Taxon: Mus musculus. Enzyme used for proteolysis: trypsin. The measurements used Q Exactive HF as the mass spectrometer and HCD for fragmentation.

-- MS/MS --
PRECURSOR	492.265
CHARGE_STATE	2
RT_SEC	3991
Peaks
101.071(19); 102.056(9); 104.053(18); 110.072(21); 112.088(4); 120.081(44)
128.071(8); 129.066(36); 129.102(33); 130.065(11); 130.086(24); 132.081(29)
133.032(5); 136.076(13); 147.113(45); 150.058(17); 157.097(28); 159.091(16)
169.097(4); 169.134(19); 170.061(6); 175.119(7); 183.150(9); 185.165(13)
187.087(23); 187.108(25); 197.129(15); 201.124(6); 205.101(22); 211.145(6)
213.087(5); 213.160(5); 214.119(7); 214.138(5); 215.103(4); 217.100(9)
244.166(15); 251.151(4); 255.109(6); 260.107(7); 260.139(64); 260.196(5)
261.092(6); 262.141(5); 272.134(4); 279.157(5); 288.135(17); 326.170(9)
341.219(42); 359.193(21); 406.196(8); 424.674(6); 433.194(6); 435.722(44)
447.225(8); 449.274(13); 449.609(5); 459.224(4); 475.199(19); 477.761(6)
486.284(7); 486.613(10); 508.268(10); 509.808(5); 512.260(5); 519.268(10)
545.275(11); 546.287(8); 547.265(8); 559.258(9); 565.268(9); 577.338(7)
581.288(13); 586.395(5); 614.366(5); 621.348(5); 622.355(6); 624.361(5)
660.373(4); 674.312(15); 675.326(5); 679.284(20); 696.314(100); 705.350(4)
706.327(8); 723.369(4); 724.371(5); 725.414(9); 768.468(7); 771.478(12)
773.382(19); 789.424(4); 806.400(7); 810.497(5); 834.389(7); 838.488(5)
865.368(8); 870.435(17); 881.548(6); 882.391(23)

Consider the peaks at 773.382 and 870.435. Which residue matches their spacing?
The interval measures 97.053 and matches proline (P), residue mass 97.053.

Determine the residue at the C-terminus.
The residue is lysine (K).

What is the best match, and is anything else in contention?
LPVEWPDK (0.99)

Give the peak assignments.
- imm. E, 102.056
- y1-H2O, 129.102
- y1-NH3, 130.086
- y1, 147.113
- imm. W, 159.091
- a2, 183.150
- b2, 211.145
- y2, 262.141
- y3, 359.193
- y7++, 435.722
- y4, 545.275
- y5, 674.312
- y6, 773.382
- y7, 870.435

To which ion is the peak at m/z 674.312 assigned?
At m/z 674.312: y5, corresponding to the last 5 residues (EWPDK), charge 1+.

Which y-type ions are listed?
y1, y2, y3, y4, y5, y6 and y7.